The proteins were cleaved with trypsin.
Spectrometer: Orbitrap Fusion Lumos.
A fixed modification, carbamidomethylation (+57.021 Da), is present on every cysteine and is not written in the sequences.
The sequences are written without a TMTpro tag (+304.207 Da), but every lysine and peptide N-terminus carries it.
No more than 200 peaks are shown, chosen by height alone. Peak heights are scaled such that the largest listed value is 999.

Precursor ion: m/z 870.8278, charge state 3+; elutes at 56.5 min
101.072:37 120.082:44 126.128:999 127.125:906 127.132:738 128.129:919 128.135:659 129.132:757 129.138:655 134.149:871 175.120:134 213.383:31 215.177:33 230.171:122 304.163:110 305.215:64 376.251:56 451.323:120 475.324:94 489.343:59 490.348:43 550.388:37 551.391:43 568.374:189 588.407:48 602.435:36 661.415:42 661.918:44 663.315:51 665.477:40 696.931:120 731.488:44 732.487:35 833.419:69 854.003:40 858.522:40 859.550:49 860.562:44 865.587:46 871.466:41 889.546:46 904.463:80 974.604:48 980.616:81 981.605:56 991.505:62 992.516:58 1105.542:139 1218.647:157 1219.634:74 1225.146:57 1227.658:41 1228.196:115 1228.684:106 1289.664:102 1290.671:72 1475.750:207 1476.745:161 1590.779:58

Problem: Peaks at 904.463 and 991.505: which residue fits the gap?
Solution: The separation is 87.042, consistent with serine (S) at residue mass 87.032.

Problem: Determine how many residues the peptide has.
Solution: Number of residues: 18.

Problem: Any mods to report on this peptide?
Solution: No reportable modification.

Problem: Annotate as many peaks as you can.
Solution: 175.120 y(1) | 304.163 y(2) | 663.315 y(5) | 833.419 y(7) | 904.463 y(8) | 991.505 y(9) | 1105.542 y(10) | 1289.664 y(12) | 1475.750 y(13) | 1590.779 y(14) | 475.324 b(2) | 588.407 b(3) | 568.374 b(5) 2+ | 661.415 b(6) 2+ | 696.931 b(7) 2+ | 854.003 b(10) 2+ | 889.546 b(11) 2+ | 974.604 b(13) 2+ | 305.215 cleaved tag | 126.128 reporter | 127.125 reporter | 127.132 reporter | 128.129 reporter | 128.135 reporter | 129.132 reporter | 129.138 reporter | 134.149 reporter | 661.918 b(6) 2+ 13C | 992.516 y(9) 13C | 1290.671 y(12) 13C | 1476.745 y(13) 13C

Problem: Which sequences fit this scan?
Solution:
1. GLIKDWALNSAAVVMEER [0.99]

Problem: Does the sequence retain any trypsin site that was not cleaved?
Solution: 1 in total, after K4.

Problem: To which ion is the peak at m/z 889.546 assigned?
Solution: For m/z 889.546, the assignment is b(11) 2+: the first 11 residues (GLIKDWALNSA), charge 2+.

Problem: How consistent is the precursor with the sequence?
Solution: Compared with the calculated m/z (870.8238), the error amounts to +4.6 ppm.

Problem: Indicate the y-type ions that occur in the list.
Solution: y1, y2, y5, y7, y8, y9, y10, y12, y13 and y14.